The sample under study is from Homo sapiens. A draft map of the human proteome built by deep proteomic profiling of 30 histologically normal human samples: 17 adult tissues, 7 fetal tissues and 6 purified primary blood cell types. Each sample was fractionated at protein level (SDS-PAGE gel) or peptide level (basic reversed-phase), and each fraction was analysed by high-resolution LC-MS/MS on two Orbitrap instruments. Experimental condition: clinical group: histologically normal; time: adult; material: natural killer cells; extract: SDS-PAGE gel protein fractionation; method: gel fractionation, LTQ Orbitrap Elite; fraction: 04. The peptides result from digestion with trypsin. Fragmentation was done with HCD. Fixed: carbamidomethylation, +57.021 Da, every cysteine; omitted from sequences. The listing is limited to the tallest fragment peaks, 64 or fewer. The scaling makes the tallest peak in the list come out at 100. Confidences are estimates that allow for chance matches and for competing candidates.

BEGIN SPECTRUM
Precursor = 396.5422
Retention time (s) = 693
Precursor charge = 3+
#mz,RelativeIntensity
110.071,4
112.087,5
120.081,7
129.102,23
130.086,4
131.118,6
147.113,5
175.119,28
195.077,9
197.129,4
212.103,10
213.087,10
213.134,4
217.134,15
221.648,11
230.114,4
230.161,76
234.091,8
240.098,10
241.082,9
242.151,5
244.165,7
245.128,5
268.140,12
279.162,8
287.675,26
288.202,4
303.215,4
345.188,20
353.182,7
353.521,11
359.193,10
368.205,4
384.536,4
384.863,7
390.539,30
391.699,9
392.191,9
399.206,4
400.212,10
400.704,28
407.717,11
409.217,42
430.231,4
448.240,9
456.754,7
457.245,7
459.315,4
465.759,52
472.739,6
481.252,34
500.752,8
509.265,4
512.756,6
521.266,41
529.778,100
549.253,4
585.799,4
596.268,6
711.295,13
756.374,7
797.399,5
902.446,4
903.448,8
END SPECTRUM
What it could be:
1) QELQDDKRR (prob. 99%)
Modified residues: none
Elemental formula: C47H82N18O18
Calculated monoisotopic mass: 1186.6054 Da
Precursor error: -0.6 ppm
Bond coverage: 6 of 8
Protein match: Nucleoprotein TPR (TPR, P12270)
Residues: 1016-1024
Organism: Homo sapiens
Precursor neutral mass: 1186.605 Da
Peak identities: imm. R-NH3 112.09 | y1 175.12 | y3-NH3 2+ 221.65 | a2 230.11 | y3 2+ 230.16 | b2-H2O 240.10 | b2-NH3 241.08 | int LQ 242.15 | y4-NH3 2+ 279.16 | y4 2+ 287.68 | y5 2+ 345.19 | b3-H2O 353.18 | parent-H2O 3+ 390.54 | y6-H2O 2+ 400.21 | y6-NH3 2+ 400.70 | y6 2+ 409.22 | y7-H2O 2+ 456.75 | y7-NH3 2+ 457.25 | y3 459.32 | y7 2+ 465.76 | b5-H2O 596.27 | b6-H2O 711.30